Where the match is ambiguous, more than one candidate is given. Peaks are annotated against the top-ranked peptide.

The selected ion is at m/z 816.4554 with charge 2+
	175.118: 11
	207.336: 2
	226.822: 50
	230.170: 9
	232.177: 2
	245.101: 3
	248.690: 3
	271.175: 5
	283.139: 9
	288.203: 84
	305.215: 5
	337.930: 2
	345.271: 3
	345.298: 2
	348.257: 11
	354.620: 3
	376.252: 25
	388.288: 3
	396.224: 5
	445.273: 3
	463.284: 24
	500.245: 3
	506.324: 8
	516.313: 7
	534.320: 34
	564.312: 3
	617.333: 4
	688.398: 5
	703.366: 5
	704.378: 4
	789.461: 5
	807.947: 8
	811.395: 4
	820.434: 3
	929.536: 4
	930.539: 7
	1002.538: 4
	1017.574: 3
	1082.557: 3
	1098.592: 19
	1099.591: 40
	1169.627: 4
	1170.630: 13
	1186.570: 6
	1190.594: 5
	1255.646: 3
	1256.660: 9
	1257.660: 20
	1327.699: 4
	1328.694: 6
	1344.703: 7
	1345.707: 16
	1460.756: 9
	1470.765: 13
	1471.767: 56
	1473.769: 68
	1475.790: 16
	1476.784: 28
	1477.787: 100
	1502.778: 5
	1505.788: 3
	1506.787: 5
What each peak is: y1 +R at 175.118; y2 +L at 288.203; y6 at 703.366; y10 at 1098.592; y11 +A at 1169.627; y12 +S at 1256.660; b1 +[TMTpro]-A at 376.252; b2 +S at 463.284; b3 +A at 534.320; b5 +PG at 688.398; b7 +QI at 929.536; b11 at 1344.703; y2-17 at 271.175; y4-17 at 500.245; b2-18 at 445.273; b3-18 at 516.313; a1 at 348.257; a3 at 506.324; precursor-17^2 at 807.947; PGQ internal at 283.139; PGQI internal at 396.224; intact tag at 305.215
Proposed sequence: [TMTpro]-ASAPGQISVNDLR
Certainty: 0.99
Calculated monoisotopic mass: 1630.8963 Da
Mass error: -0.0 ppm
Bond coverage: 7 of 12
Precursor neutral mass: 1630.896 Da
Stretches of unproven order: P4-G5, Q6-I7, S8-D11

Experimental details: The digest was prepared with trypsin. The spectra were recorded on Orbitrap Fusion Lumos.